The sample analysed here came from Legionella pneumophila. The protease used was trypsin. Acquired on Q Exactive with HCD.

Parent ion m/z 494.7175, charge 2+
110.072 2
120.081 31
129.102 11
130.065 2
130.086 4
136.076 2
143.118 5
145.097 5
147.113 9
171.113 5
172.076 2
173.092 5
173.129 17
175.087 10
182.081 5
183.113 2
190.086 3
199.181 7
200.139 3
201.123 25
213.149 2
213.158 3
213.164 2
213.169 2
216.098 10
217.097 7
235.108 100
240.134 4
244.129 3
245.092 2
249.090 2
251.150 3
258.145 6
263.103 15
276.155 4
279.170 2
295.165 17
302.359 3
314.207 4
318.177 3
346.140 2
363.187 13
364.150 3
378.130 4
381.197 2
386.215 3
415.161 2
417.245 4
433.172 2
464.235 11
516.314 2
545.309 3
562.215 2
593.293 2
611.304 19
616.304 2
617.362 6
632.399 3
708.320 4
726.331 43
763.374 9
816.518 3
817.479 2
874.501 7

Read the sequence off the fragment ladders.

Given a precursor m/z of 494.7175 and a charge of 2+, the neutral mass equals 987.420 Da.

y-ion series, C-terminus onward, starting at 19.018 (water plus a proton):
y1 147.113: +128.095 = K
y2 276.155: +129.042 = E
y3 363.187: +87.032 = S
y4 464.235: +101.048 = T
y5 611.304: +147.069 = F
y6 726.331: +115.027 = D
The whole peptide (MH+) lies 262.10 above the last y ion, matching possibly D + F, or M + M (order not shown)

b series, N-terminal residue first, counted from a proton (1.007):
b2 263.103: +262.096 = possibly D + F, or M + M (order not shown)
b3 378.130: +115.027 = D

The steps fix <262.096>DFTSEK, where a mass stands for residues that they leave open.

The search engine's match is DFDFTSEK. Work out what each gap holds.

- DF: calculated 262.095, observed 262.096
Its calculated mass is 987.419 Da, and the precursor gives 987.420.

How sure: very strong
Explained peaks: [(147.113, "y1"), (276.155, "y2"), (363.187, "y3"), (464.235, "y4"), (611.304, "y5"), (726.331, "y6"), (263.103, "b2"), (378.130, "b3"), (129.102, "y1-H2O"), (130.086, "y1-NH3"), (258.145, "y2-H2O"), (593.293, "y5-H2O"), (708.320, "y6-H2O"), (245.092, "b2-H2O"), (235.108, "a2"), (346.140, "int. DFT-H2O"), (364.150, "int. DFT"), (120.081, "F immonium")]